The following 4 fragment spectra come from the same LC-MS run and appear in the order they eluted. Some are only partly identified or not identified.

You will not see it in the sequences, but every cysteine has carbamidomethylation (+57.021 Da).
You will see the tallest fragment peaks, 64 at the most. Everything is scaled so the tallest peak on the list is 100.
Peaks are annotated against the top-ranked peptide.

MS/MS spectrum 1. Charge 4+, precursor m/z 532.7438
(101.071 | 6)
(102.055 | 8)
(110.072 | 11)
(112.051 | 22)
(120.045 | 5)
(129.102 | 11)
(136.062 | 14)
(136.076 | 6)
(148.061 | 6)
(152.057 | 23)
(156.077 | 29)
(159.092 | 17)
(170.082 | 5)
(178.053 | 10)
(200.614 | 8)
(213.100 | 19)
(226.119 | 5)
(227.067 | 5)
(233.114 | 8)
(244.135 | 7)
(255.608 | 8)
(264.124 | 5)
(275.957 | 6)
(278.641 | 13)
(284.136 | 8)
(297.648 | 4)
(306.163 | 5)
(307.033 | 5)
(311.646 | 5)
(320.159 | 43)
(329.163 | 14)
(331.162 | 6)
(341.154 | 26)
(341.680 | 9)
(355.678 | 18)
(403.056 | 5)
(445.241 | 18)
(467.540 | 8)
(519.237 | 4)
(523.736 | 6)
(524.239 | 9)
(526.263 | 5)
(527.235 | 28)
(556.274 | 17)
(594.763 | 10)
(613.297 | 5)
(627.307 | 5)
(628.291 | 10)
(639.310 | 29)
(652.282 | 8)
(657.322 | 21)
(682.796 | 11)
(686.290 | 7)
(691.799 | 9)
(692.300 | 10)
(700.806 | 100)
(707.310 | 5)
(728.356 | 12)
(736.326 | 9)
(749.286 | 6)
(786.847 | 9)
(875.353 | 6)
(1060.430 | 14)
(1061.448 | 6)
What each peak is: no assignments
Peptide: unassigned

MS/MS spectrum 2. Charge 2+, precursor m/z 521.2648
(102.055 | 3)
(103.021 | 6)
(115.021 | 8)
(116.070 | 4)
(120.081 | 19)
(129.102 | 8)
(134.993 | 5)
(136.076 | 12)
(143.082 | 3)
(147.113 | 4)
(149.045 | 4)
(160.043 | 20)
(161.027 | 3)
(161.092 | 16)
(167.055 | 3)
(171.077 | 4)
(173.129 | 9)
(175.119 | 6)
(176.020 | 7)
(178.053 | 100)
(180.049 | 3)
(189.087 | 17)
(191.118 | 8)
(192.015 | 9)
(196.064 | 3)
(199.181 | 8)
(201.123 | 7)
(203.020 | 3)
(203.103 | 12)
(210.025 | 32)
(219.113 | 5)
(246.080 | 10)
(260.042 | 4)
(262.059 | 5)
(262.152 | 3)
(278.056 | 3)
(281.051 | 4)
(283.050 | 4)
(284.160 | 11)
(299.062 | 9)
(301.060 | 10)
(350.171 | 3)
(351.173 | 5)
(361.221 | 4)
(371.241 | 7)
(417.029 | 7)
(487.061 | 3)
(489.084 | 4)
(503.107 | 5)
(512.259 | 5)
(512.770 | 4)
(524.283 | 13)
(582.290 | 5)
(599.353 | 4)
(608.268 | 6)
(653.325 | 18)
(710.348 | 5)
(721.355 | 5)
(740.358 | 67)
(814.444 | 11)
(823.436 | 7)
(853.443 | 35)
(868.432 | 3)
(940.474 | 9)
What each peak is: no assignments
Peptide: not identified

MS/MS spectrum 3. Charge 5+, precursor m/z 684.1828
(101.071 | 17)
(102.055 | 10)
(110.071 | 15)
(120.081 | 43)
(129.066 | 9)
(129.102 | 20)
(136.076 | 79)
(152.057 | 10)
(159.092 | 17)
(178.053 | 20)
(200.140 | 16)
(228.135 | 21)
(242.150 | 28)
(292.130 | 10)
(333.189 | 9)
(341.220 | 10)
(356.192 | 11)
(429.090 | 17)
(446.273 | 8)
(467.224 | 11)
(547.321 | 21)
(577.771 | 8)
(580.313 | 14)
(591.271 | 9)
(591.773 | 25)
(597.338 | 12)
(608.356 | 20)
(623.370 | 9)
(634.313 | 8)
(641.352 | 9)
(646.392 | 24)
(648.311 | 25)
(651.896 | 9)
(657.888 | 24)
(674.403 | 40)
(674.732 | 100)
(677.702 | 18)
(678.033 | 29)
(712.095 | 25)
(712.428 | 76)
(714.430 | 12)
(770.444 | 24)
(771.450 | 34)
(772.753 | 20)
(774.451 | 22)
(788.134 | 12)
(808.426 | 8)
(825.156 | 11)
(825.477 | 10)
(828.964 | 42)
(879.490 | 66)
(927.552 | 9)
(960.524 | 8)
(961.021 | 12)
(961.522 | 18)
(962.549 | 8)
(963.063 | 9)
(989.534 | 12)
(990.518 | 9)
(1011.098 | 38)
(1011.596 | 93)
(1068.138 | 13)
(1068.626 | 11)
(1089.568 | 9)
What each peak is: no assignments
Peptide: no peptide assigned

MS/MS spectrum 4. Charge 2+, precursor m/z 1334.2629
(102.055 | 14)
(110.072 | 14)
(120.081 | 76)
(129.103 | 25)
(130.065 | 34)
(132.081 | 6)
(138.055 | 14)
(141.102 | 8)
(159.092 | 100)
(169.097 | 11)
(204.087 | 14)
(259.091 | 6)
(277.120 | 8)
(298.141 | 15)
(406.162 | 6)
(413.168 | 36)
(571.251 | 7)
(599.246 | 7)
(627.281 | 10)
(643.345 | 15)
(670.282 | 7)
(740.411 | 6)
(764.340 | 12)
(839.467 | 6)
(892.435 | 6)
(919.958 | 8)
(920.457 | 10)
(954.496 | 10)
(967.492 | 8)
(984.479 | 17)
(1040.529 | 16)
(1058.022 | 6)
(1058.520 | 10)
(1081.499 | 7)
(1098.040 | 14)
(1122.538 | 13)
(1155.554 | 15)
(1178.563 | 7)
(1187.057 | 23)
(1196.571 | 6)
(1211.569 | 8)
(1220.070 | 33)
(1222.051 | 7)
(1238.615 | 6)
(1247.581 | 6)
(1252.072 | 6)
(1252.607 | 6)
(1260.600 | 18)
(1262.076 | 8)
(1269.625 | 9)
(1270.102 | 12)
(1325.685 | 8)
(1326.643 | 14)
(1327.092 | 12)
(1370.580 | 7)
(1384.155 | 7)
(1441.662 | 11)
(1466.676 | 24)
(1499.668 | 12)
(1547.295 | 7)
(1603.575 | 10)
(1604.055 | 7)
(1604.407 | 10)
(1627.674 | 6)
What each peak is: no assignments
Peptide: unknown

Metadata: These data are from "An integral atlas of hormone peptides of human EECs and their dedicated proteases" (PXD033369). The biological material was derived from Homo sapiens. Human ileum-derived organoids with doxycycline-inducible NEUROG3 were differentiated into enteroendocrine cells to study prohormone processing. CRISPR-Cas9 knockouts of hormone-processing proteases (PCSK1, PCSK2, PCSK1/PCSK2, CPE, CPB1 and others) were compared with parental and wild-type sibling clones by peptidomics of intracellular lysates and stimulated secretomes, in technical triplicates. Sample conditions: genotype: PCSK1 and PCSK2 double knockout. enzyme=trypsin. The spectra were recorded on Orbitrap Exploris 480.